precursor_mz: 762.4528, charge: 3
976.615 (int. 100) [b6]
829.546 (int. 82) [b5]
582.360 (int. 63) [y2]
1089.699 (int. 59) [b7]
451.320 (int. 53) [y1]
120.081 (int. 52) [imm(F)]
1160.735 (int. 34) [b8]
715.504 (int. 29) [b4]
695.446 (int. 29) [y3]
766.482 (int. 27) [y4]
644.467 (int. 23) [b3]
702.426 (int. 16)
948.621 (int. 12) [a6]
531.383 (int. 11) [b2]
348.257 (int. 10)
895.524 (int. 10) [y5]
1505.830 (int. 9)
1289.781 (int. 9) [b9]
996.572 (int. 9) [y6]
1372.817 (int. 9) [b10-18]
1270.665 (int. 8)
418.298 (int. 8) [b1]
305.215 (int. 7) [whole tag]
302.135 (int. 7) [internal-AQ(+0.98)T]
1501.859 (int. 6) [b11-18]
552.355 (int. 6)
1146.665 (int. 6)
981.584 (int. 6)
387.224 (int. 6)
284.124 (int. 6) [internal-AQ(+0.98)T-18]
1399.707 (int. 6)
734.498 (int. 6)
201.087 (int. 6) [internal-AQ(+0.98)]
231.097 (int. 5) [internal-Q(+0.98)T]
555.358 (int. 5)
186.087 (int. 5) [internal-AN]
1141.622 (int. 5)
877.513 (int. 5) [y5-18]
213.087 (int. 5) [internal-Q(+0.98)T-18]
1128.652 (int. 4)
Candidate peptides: {"(+304.21)-ILLANFLAQ(+0.98)TEALMK(+304.21)": "99%"}
PTMs: a TMTpro tag on the N-terminus, deamidation on Q9 and a TMTpro tag on K15
Formula: C93[13C]14H179N19[15N]4O28S
Calculated mass: 2284.3362 Da
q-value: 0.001
Protein match: Glucose-6-phosphate isomerase (Gpi, Q6P6V0)
Protein positions: 424-438

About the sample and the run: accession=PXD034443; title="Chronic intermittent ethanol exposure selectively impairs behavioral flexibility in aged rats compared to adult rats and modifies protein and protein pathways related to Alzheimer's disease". The sample comes from Rattus norvegicus. Sample details: material: hippocampus; time: aged (70 weeks old at start); tmt mix: ethanol gavage and water gavage rats; fraction: 22. Digested with trypsin. Tandem mass spectra were obtained on Q Exactive HF.